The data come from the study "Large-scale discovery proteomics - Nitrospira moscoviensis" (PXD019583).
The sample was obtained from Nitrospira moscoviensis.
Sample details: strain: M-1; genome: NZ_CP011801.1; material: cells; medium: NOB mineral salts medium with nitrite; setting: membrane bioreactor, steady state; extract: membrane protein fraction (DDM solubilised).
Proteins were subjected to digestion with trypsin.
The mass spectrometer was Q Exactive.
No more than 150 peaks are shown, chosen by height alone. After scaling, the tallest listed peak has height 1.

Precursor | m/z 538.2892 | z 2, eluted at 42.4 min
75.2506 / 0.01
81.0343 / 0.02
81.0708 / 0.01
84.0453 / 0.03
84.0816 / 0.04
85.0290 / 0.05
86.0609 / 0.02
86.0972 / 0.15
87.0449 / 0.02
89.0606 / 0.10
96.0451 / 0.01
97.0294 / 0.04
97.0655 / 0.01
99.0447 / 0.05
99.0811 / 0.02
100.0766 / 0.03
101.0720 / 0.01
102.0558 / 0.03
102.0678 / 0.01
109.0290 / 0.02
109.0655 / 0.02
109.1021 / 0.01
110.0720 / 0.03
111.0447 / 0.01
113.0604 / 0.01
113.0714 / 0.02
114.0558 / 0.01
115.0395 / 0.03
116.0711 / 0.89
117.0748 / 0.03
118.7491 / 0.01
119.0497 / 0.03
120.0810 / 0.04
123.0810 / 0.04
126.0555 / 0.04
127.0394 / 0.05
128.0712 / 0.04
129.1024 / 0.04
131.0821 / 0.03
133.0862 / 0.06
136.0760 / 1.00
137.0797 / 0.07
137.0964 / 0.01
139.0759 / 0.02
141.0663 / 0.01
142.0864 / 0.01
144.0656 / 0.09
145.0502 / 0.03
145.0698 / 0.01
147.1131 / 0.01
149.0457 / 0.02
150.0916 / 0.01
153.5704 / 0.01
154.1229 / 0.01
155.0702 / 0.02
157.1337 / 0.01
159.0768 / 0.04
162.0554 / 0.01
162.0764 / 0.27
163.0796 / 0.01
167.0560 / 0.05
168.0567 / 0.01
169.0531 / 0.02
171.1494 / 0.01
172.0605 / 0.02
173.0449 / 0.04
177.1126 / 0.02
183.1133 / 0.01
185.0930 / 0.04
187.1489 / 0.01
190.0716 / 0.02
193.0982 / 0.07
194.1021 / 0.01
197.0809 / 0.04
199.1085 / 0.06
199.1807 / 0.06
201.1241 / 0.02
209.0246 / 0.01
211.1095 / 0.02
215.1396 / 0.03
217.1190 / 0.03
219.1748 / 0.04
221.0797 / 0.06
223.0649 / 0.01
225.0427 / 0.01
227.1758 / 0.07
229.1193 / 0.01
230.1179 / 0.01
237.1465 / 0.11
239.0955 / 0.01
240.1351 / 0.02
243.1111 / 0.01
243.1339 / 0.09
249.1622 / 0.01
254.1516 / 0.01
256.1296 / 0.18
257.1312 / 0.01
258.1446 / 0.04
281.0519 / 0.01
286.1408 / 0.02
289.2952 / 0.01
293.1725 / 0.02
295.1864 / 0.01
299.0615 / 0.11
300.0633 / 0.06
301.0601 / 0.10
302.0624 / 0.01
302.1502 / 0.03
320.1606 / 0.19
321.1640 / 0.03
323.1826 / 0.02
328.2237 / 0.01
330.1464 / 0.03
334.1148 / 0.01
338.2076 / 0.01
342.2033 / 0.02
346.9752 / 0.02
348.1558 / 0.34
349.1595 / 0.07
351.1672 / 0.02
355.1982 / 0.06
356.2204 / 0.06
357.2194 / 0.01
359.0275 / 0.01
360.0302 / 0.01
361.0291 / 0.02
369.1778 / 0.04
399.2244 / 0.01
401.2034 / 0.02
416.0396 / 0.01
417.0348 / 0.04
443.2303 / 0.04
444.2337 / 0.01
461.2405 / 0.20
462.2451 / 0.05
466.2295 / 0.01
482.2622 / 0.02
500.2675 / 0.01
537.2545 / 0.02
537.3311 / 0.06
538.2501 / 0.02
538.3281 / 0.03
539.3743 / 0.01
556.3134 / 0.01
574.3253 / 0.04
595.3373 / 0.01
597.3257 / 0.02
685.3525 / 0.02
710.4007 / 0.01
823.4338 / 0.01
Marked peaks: 84.0453 (immonium E-H2O) | 86.0972 (immonium L/I) | 100.0766 (a1) | 102.0558 (immonium E) | 116.0711 (y1) | 117.0748 (y1 iso1) | 128.0712 (b1) | 131.0821 (int(GT-CO)) | 136.0760 (immonium Y) | 137.0797 (immonium Y iso1) | 141.0663 (int(GT-H2O)) | 159.0768 (int(GT)) | 185.0930 (b2) | 199.1085 (y2-H2O) | 199.1807 (int(LL-CO)) | 201.1241 (int(EV-CO)) | 211.1095 (int(EV-H2O)) | 215.1396 (int(LE-CO)) | 217.1190 (y2) | 227.1758 (int(LL)) | 229.1193 (int(EV)) | 240.1351 (int(VGT-H2O)) | 243.1339 (int(LE)) | 256.1296 (y3-H2O) | 257.1312 (y3-H2O iso1) | 258.1446 (int(VGT)) | 286.1408 (int(EVG)) | 320.1606 (a3) | 321.1640 (a3 iso1) | 330.1464 (b3-H2O) | 338.2076 (int(LLE-H2O)) | 342.2033 (int(LEV)) | 348.1558 (b3) | 349.1595 (b3 iso1) | 355.1982 (y4-H2O) | 356.2204 (int(LLE)) | 399.2244 (int(LEVG)) | 443.2303 (b4-H2O) | 444.2337 (b4-H2O iso1) | 461.2405 (b4) | 462.2451 (b4 iso1) | 556.3134 (b5-H2O) | 574.3253 (b5) | 597.3257 (y6-H2O) | 685.3525 (b6-H2O)
Peptide matches:
#1 [Formyl]-VGYLLEVGTP | good, 90%
Elemental formula: C50H78N10O16
Calculated mass: 1074.5597 Da
Share of listed intensity explained: 60%
Bonds covered: 7 of 9
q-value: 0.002
Protein: 50S ribosomal protein L30 (rpmD, A0A0K2GAL7)
Position in protein: 63-72
Species: Nitrospira moscoviensis